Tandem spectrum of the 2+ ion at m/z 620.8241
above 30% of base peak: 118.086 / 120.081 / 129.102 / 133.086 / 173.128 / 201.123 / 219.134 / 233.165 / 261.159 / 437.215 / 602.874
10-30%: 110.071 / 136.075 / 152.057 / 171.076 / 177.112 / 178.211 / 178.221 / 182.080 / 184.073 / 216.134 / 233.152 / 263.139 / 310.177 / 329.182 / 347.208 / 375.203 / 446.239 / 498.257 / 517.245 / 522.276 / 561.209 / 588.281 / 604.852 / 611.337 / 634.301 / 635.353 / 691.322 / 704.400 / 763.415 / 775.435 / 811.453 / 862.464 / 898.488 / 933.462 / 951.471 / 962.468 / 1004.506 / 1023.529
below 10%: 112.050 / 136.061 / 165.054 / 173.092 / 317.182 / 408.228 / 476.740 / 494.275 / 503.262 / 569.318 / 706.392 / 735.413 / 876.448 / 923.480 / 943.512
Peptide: FLFGGLAGMGATV [99%]
Modifications: none
Chemical formula: C58H89N13O15S
Precursor mass error: +1.2 ppm
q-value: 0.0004
Protein: Mitochondrial 2-oxoglutarate/malate carrier protein (SLC25A11, Q02978)
Location: 25-37
Taxon: Homo sapiens
Stretches of unproven order: F1-L2, M9-G10
What each peak is:
y1: 118.086
y2: 219.134
b2: 261.159
b3: 408.228
b5: 522.276
b6: 635.353
b7: 706.392
b8: 763.415
b10: 951.471
y2-H2O: 201.123
y4-H2O: 329.182
y6-H2O: 517.245
y7-H2O: 588.281
y11-H2O: 962.468
b9-H2O: 876.448
b10-H2O: 933.462
b11-H2O: 1004.506
a2: 233.165
a5: 494.275
a8: 735.413
a10: 923.480
internal AT: 173.092
internal LFGG: 375.203
imm. F: 120.081
Likely interfering peptide: SLDKFLASVSTVLTSKY/3 at m/z 620.34, with y1 182.080, y2 310.177, y4 498.257, y5 611.337, b6 704.400, b7 775.435, y7 811.453, b8 862.464, y8 898.488

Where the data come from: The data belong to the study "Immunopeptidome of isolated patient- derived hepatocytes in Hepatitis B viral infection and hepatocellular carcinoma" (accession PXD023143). Taxon: Homo sapiens. HLA-I immunoprecipitation from isolated hepatocytes; peptides eluted with 0.15% TFA, 10 kDa filtered, C18/HLB desalted; nanoLC (50 cm C18, 2 h gradient) on Orbitrap Fusion Lumos, positive mode, DDA with HCD fragmentation. The sample: extract: HLA-I bound peptides (immunoprecipitation). Measurement was carried out with no protease digestion. Acquired on Orbitrap Fusion Lumos with HCD.